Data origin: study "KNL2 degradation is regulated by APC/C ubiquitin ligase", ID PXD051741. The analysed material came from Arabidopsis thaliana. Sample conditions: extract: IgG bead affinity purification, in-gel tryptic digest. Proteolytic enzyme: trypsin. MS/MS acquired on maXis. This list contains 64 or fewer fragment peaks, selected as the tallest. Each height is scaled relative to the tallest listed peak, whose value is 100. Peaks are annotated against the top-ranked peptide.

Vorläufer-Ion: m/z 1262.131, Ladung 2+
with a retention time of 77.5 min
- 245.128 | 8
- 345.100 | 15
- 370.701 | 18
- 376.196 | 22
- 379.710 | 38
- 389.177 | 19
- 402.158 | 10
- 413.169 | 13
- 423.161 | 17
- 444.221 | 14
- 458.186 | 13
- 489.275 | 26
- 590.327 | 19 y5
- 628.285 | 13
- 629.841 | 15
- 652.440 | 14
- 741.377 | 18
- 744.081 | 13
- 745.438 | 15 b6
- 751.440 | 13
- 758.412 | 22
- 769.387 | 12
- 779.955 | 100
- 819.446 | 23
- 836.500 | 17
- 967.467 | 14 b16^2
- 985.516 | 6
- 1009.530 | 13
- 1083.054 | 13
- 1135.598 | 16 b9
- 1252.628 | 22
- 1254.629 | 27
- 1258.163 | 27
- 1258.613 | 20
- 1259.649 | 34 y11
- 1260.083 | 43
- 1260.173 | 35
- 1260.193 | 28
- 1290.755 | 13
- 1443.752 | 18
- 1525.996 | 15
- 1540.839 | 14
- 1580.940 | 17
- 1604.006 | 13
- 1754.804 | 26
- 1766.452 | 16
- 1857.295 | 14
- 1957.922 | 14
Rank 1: IYIARQDQFEIPNSEELAQMK (tentative)
Observed mass: 2522.247 Da